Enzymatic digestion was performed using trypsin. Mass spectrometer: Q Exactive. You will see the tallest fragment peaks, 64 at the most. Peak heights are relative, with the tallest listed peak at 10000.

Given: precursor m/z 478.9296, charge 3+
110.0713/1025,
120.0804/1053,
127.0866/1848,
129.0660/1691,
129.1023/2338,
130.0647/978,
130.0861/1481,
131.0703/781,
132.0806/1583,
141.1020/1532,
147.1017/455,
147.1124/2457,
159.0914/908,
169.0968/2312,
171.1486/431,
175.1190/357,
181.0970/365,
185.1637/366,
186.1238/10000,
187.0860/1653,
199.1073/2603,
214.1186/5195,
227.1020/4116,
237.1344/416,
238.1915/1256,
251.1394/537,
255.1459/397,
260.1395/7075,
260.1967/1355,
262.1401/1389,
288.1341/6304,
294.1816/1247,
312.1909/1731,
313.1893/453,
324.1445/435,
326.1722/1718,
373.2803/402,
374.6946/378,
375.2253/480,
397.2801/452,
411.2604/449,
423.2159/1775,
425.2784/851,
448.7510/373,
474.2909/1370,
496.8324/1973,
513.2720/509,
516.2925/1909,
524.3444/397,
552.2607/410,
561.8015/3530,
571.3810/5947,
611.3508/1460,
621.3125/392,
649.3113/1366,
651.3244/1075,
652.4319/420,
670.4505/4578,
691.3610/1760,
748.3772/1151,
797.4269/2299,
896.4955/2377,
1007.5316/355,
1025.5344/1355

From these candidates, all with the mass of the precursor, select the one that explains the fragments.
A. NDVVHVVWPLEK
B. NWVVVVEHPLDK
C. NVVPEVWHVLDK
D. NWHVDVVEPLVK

Pick C, NVVPEVWHVLDK. b and y ion matches: 1 for A, 3 for B, 13 for C and 1 for D.

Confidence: very strong
Explained peaks: 186.1238 a2; 214.1186 b2; 561.8015 y9^2; 147.1124 y1; 896.4955 y7; 129.1023 y1-H2O; 797.4269 y6; 423.2159 int. VWH; 326.1722 int. VPE; 130.0861 y1-NH3; 611.3508 y5; 262.1401 y2; 474.2909 y4; 649.3113 int. PEVWH; 1025.5344 y8; 748.3772 int. PEVWHV; 110.0713 immonium H; 159.0914 immonium W; 513.2720 y8^2; 375.2253 y3; 313.1893 b3; 448.7510 y7^2; 1007.5316 y8-H2O